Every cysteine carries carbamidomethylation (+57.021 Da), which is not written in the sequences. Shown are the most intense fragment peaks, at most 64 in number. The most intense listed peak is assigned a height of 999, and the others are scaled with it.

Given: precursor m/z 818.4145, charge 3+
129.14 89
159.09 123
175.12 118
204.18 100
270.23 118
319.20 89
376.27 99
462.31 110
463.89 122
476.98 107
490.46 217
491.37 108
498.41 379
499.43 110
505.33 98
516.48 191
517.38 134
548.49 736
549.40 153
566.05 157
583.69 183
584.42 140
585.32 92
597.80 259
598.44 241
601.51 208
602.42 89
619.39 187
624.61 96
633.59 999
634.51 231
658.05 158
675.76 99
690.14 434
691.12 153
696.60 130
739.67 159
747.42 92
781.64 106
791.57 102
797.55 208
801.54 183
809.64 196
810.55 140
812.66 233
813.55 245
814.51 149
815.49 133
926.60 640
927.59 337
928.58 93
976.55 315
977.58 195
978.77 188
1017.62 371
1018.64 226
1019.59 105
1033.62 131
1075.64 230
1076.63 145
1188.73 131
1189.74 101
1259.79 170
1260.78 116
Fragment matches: 204.18: y2; 319.20: y3; 505.33: y4; 619.39: y5; 747.42: y6; 976.55: y8; 1075.64: y9; 1188.73: y10; 1259.79: y11; 270.23: b2; 498.41: b4; 548.49: b9^2+; 597.80: b10^2+; 633.59: b11^2+; 690.14: b12^2+; 739.67: b13^2+; 129.14: y1-H2O; 624.61: b11-H2O^2+; 812.66: parent-H2O^3+; 159.09: imm. W; 499.43: b4 13C; 977.58: y8 13C; 1076.63: y9 13C; 1189.74: y10 13C; 1260.78: y11 13C
Putative peptide: IRIDPM(ox)THDVALVTQQNWDGK (confidence 0.99)
PTMs: oxidation on M6
Molecular formula: C106H169N31O34S
Monoisotopic mass: 2452.2169 Da
Precursor mass error: +1.9 ppm
Cleavages seen: 12 of 20
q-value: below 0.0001
Measured neutral mass: 2452.222 Da
Stretches of unproven order: I1-R2, I3-D4, P5-D9, T14-Q15, G20-K21

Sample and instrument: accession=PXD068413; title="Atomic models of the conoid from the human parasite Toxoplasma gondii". Sample species: Toxoplasma gondii. Digestion enzyme: trypsin. Spectrometer: Orbitrap Eclipse. Low-resolution MS/MS; allow 0.5 m/z on fragment masses.